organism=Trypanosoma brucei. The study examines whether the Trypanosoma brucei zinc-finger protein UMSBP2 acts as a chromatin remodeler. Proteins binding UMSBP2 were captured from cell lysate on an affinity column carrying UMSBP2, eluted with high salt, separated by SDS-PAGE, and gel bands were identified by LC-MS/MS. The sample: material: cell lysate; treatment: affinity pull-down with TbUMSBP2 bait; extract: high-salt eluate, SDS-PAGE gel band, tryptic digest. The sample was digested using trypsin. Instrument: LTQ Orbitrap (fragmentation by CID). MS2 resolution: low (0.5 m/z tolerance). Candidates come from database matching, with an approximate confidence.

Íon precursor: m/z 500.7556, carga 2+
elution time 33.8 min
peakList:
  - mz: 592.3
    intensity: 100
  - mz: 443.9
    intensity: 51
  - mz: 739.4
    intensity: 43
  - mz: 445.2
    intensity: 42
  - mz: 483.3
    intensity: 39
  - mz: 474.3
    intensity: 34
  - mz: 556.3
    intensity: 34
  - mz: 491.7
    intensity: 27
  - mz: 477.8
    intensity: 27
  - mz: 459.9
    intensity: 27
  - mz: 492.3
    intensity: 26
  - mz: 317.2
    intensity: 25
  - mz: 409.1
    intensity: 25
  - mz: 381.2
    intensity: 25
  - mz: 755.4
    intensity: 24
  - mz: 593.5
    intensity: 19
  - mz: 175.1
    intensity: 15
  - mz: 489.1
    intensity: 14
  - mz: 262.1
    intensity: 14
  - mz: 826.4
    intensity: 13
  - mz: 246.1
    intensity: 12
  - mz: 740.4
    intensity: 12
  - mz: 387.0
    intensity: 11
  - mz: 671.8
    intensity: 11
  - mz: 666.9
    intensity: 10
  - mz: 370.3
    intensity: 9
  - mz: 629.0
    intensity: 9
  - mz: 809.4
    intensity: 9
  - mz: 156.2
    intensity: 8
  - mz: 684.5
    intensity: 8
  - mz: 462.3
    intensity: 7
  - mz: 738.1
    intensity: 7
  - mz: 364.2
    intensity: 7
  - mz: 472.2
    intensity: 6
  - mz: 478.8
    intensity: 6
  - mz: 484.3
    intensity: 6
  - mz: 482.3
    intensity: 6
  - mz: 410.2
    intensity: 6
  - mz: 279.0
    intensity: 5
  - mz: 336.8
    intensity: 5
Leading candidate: GGFFFQAAR (almost certain)
PTMs: none; Backbone bonds with an ion: 8 of 8; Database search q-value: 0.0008; Organism: Trypanosoma brucei; Neutral mass: 999.497 Da; Residues whose order the peaks leave open: none
Assigned peaks: y1 at 175.1; y2 at 246.1; b3 at 262.1; y3 at 317.2; y6^2 at 370.3; a4 at 381.2; b4 at 409.1; b4 13C at 410.2; y7^2 at 443.9; y4 at 445.2; y8^2 at 472.2; p-H2O^2 at 491.7; b5 at 556.3; y5 at 592.3; y5 13C at 593.5; b6 at 684.5; y6 at 739.4; y6 13C at 740.4; b7 at 755.4; b8-NH3 at 809.4; b8 at 826.4